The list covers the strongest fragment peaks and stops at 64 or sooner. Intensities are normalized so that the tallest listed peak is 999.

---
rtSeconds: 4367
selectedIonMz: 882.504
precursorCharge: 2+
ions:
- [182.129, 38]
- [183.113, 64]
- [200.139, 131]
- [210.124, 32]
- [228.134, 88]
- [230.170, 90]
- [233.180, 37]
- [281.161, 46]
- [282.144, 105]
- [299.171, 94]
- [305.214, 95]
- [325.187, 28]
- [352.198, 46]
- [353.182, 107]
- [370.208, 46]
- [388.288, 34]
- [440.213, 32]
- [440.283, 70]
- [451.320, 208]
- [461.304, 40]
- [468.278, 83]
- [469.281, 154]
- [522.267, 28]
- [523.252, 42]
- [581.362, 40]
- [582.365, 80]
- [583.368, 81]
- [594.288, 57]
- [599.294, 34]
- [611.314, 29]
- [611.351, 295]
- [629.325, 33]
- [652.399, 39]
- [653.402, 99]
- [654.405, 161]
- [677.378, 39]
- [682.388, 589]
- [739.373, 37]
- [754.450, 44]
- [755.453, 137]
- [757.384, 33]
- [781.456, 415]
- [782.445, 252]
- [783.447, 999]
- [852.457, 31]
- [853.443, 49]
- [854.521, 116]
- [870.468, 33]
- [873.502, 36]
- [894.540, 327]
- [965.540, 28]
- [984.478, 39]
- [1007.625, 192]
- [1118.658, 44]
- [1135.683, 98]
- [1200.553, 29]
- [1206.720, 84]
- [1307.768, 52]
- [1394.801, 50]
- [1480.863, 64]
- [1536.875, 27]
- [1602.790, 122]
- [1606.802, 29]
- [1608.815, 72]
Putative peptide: QVAASTAQLLVAC[Carbamidomethyl]K[TMTpro]
Conf.: 99%
Mods: carbamidomethylation on C13 and a TMTpro tag on K14
Calculated mass: 1762.9936 Da
Intensity explained: 52%
Cleavages seen: 12 of 13
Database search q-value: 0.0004
Stretches of unproven order: Q1-V2
Identified fragments: a2 = 200.139, b2-18 = 210.124, b2 = 228.134, b3-18 = 281.161, b3-17 = 282.144, b3 = 299.171, whole tag = 305.214, b4-18 = 352.198, b4-17 = 353.182, b4 = 370.208, b5-17 = 440.213, y1 = 451.320, b7-18 = 611.314, y2 = 611.351, b7 = 629.325, y3 = 682.388, b8-18 = 739.373, b8 = 757.384, y4 = 781.456, b9-18 = 852.457, b9-17 = 853.443, b9 = 870.468, p-18^2 = 873.502, y5 = 894.540, b10-18 = 965.540, y6 = 1007.625, y7-17 = 1118.658, y7 = 1135.683, y8 = 1206.720, y9 = 1307.768, y10 = 1394.801, y12 = 1536.875

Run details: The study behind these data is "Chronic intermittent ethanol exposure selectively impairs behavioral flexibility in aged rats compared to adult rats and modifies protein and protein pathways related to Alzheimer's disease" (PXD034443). The sample material stems from Rattus norvegicus. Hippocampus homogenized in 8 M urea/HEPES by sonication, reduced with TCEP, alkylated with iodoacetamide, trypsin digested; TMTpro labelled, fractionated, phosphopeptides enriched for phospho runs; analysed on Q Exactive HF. The protease here was trypsin. Measured on Q Exactive HF.